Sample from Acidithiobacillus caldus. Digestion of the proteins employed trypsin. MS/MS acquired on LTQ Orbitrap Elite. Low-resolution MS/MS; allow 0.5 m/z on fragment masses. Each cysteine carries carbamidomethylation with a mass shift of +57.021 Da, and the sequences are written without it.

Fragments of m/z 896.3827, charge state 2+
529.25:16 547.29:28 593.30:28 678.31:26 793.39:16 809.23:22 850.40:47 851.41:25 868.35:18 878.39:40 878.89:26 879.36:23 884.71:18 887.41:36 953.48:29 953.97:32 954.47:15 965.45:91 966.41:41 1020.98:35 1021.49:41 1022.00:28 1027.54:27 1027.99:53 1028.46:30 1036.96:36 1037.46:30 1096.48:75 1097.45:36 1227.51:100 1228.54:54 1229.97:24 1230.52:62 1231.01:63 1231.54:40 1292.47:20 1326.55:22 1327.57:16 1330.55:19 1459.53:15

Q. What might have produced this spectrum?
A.
* SGFSSVMMDGSLMEDAK [very high]

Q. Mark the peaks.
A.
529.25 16 ?
547.29 28 b6-H2O
593.30 28 y5
678.31 26 b7-H2O
793.39 16 y7
809.23 22 ?
850.40 47 y8
851.41 25 y8 isotope
868.35 18 ?
878.39 40 ?
878.89 26 ?
879.36 23 ?
884.71 18 ?
887.41 36 precursor-H2O++
953.48 29 ?
953.97 32 ?
954.47 15 ?
965.45 91 y9
966.41 41 y9 isotope
1020.98 35 ?
1021.49 41 ?
1022.00 28 ?
1027.54 27 ?
1027.99 53 ?
1028.46 30 ?
1036.96 36 ?
1037.46 30 ?
1096.48 75 y10
1097.45 36 y10 isotope
1227.51 100 y11
1228.54 54 y11 isotope
1229.97 24 ?
1230.52 62 ?
1231.01 63 ?
1231.54 40 ?
1292.47 20 ?
1326.55 22 y12
1327.57 16 y12 isotope
1330.55 19 b13
1459.53 15 b14

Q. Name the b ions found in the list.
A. b13 and b14.

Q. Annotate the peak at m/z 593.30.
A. m/z: 593.30 | Ion: y5 | Description: the last 5 residues (MEDAK), charge 1+

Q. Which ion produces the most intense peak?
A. The peak at m/z 1227.51 comes from y11, that is, the last 11 residues (MMDGSLMEDAK), charge 1+.

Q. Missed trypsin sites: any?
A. None present.